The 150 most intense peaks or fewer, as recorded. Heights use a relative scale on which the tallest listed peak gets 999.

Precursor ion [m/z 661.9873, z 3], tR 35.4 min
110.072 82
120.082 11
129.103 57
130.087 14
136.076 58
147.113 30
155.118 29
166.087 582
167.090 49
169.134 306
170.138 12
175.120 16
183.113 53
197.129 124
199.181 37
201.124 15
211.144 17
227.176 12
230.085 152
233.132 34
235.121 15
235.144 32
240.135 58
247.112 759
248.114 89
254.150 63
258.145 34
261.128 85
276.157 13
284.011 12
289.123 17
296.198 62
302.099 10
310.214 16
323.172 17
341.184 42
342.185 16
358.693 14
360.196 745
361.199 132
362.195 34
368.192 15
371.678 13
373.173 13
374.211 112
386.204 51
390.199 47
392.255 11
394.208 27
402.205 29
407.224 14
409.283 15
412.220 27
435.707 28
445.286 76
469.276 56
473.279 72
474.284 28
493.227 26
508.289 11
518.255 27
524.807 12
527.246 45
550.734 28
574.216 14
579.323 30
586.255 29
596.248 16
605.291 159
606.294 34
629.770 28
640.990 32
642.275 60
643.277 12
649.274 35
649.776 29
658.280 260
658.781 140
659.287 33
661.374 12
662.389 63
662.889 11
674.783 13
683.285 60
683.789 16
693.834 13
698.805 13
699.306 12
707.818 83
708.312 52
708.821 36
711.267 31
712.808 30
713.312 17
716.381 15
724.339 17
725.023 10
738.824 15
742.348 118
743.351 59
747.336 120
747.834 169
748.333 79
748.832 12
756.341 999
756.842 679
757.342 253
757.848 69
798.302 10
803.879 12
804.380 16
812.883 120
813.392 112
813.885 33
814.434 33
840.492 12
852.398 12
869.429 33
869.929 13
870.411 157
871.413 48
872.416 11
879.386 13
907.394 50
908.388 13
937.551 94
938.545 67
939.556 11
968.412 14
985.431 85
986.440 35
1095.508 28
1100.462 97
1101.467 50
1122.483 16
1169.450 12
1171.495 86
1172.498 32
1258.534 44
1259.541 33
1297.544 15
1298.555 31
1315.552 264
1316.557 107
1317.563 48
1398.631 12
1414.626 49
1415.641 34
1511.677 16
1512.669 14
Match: VM(+15.99)LLPVGSADDGAHSQNEK (99%)
Molecular formula: C82H134N24O31S; Calculated monoisotopic mass: 1982.9368 Da; Matched intensity: 78%; Organism: Homo sapiens
Fragment matches:
* 147.113 = y1+
* 276.157 = y2+
* 390.199 = y3+
* 518.255 = y4+
* 605.291 = y5+
* 742.348 = y6+
* 371.678 = y6++
* 870.411 = y8+
* 435.707 = y8++
* 985.431 = y9+
* 493.227 = y9++
* 1100.462 = y10+
* 550.734 = y10++
* 1171.495 = y11+
* 586.255 = y11++
* 1258.534 = y12+
* 629.770 = y12++
* 1315.552 = y13+
* 658.280 = y13++
* 1414.626 = y14+
* 707.818 = y14++
* 1511.677 = y15+
* 756.341 = y15++
* 812.883 = y16++
* 869.429 = y17++
* 247.112 = b2+
* 360.196 = b3+
* 473.279 = b4+
* 129.103 = y1-H2O+
* 130.087 = y1-NH3+
* 258.145 = y2-H2O+
* 373.173 = y3-NH3+
* 724.339 = y6-H2O+
* 852.398 = y8-H2O+
* 968.412 = y9-NH3+
* 1297.544 = y13-H2O+
* 649.274 = y13-H2O++
* 698.805 = y14-H2O++
* 747.336 = y15-H2O++
* 747.834 = y15-NH3++
* 803.879 = y16-H2O++
* 183.113 = b2-CH4SO+
* 296.198 = b3-CH4SO+
* 409.283 = b4-CH4SO+
* 445.286 = a4+
* 169.134 = int. PV-CO
* 197.129 = int. PV
* 199.181 = int. LL-CO
* 211.144 = int. LP
* 227.176 = int. LL
* 233.132 = int. M(+15.99)L-CO
* 254.150 = int. PVG
* 261.128 = int. M(+15.99)L
* 302.099 = int. ADD
* 310.214 = int. LPV
* 341.184 = int. PVGS
* 374.211 = int. M(+15.99)LL
* 412.220 = int. PVGSA
* 527.246 = int. PVGSAD
* 110.072 = imm H
* 170.138 = int. PV-CO isotope
* 248.114 = b2+ isotope
* 342.185 = int. PVGS isotope
* 361.199 = b3+ isotope
* 474.284 = b4+ isotope
* 606.294 = y5+ isotope
* 649.776 = y13-H2O++ isotope
* 658.781 = y13++ isotope
* 659.287 = y13++ 2nd isotope
* 699.306 = y14-H2O++ isotope
* 743.351 = y6+ isotope
* 748.333 = y15-NH3++ isotope
* 748.832 = y15-NH3++ 2nd isotope
* 756.842 = y15++ isotope
* 757.342 = y15++ 2nd isotope
* 757.848 = y15++ 3rd isotope
* 804.380 = y16-H2O++ isotope
* 813.392 = y16++ isotope
* 869.929 = y17++ isotope
* 871.413 = y8+ isotope
* 872.416 = y8+ 2nd isotope
* 986.440 = y9+ isotope
* 1101.467 = y10+ isotope
* 1172.498 = y11+ isotope
* 1259.541 = y12+ isotope
* 1316.557 = y13+ isotope
* 1317.563 = y13+ 2nd isotope
* 1415.641 = y14+ isotope
* 1512.669 = y15+ isotope

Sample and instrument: organism=Homo sapiens. Fragmentation mode: HCD.